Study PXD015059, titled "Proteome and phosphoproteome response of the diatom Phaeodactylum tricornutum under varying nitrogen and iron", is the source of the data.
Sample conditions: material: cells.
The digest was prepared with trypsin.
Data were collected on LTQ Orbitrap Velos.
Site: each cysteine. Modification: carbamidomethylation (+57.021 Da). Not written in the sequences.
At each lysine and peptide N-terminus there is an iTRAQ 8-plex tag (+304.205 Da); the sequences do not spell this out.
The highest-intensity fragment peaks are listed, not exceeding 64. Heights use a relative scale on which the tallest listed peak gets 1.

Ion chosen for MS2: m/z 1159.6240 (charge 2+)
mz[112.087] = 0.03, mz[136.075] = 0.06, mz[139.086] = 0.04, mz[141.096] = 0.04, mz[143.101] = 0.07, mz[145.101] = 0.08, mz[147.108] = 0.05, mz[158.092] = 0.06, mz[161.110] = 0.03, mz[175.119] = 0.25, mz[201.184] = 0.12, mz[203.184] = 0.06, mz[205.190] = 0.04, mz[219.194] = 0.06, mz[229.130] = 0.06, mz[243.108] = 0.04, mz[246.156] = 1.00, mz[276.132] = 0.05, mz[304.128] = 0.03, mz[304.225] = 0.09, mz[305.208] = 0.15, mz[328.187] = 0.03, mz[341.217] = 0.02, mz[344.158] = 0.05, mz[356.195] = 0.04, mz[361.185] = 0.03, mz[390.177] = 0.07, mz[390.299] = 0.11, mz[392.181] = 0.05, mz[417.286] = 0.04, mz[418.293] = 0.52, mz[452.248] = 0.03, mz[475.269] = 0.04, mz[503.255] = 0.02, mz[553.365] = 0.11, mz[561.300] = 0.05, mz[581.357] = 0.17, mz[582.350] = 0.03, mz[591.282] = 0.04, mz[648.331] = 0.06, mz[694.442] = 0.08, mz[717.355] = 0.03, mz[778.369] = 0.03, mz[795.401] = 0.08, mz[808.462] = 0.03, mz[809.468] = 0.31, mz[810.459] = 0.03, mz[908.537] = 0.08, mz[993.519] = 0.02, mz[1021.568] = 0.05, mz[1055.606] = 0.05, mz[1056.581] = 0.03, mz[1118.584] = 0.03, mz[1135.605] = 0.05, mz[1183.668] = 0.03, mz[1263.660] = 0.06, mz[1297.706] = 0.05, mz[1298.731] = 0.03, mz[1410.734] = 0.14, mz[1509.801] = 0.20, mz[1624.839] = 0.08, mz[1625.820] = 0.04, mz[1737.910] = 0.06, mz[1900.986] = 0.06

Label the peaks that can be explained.
- y1 +R, 175.12
- y2 +A, 246.16
- y3 +D, 361.19
- y5 +SL, 561.30
- y6 +S, 648.33
- y7 +F, 795.40
- y9 +LL, 1021.57
- y10 +N, 1135.61
- y11 +Q, 1263.66
- y12 +F, 1410.73
- y13 +V, 1509.80
- y14 +D, 1624.84
- y15 +L, 1737.91
- y16 +Y, 1900.99
- b1 +L, 418.29
- b2 +Y, 581.36
- b3 +L, 694.44
- b4 +D, 809.47
- b5 +V, 908.54
- b6 +F, 1055.61
- b7 +Q, 1183.67
- b8 +N, 1297.71
- y1-NH3, 158.09
- y2-NH3, 229.13
- y3-NH3, 344.16
- y7-NH3, 778.37
- y10-NH3, 1118.58
- a1, 390.30
- a2, 553.37
- internal QN, 243.11
- internal FQ, 276.13
- internal LDV, 328.19
- internal NLL, 341.22
- internal QNL, 356.20
- internal FQN, 390.18
- internal YLD, 392.18
- immonium R-NH3, 112.09
- immonium Y, 136.08

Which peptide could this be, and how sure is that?
LYLDVFQNLLFSSLDAR
Match confidence: probable

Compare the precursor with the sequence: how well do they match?
The calculated m/z comes out at 1159.6385, for an error of -12.5 ppm.

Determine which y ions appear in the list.
y1, y2, y3, y5, y6, y7, y9, y10, y11, y12, y13, y14, y15 and y16.

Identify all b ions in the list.
b1, b2, b3, b4, b5, b6, b7 and b8.